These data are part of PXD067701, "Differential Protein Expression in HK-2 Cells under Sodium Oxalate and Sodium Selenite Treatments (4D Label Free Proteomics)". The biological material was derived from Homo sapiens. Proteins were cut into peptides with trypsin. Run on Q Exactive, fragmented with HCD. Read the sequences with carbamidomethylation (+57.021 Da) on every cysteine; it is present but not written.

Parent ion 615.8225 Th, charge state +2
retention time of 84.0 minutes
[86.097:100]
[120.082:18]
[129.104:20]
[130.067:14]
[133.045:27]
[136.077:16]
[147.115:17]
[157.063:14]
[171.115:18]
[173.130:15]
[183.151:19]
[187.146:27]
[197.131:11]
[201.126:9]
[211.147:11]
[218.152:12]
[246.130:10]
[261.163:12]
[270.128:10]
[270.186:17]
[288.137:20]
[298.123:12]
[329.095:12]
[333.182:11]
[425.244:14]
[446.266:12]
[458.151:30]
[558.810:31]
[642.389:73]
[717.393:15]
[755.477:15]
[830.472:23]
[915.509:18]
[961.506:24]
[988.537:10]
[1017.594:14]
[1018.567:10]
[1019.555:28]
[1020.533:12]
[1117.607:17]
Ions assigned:
* 86.097 = imm L/I
* 129.104 = y1-18
* 133.045 = imm C(cam)
* 147.115 = y1
* 183.151 = int(LP-28)
* 197.131 = int(PV)
* 201.126 = y2-17
* 211.147 = int(LP)
* 218.152 = y2
* 288.137 = a2
* 298.123 = b2-18
* 333.182 = y3
* 425.244 = int(PVID)
* 446.266 = y4
* 458.151 = b3-18
* 642.389 = y6
* 755.477 = y7
* 915.509 = y8
Matches:
* EWCLPVIDAK, confident, 99%
Chemical formula: C56H87N13O16S | Mass error: +15.4 ppm | Share of listed intensity explained: 54% | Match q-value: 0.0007 | Cleavage: one end was not made by the enzyme